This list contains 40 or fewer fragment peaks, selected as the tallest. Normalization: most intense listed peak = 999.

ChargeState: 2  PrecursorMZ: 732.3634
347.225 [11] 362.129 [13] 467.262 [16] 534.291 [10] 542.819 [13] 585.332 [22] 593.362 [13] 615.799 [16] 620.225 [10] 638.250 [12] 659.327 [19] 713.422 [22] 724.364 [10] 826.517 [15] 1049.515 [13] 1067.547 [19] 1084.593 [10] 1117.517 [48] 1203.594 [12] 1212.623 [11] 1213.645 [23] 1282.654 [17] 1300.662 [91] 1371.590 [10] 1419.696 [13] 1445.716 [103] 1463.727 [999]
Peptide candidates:
1) YSEEELKTHISK (99%)
PTMs: none
Elemental formula: C64H102N16O23
Precursor mass error: -12.4 ppm
Share of listed intensity explained: 87%
Backbone bonds with an ion: 9 of 11
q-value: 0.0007
Precursor neutral mass: 1462.712 Da
Peak annotations:
347.225 [11][y_3] 362.129 [13][b_3-18] 467.262 [16][y_4-17] 534.291 [10][y_9-17^2] 542.819 [13][n/a] 585.332 [22][y_5] 593.362 [13][n/a] 615.799 [16][b_10^2] 620.225 [10][b_5-18] 638.250 [12][n/a] 659.327 [19][b_11^2] 713.422 [22][y_6] 724.364 [10][n/a] 826.517 [15][y_7] 1049.515 [13][n/a] 1067.547 [19][y_9-17] 1084.593 [10][y_9] 1117.517 [48][b_9] 1203.594 [12][n/a] 1212.623 [11][n/a] 1213.645 [23][y_10] 1282.654 [17][y_11-18] 1300.662 [91][y_11] 1371.590 [10][n/a] 1419.696 [13][n/a] 1445.716 [103][n/a] 1463.727 [999][p]

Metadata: Material from Homo sapiens was analysed. Digest: trypsin. Recorded on timsTOF Pro 2.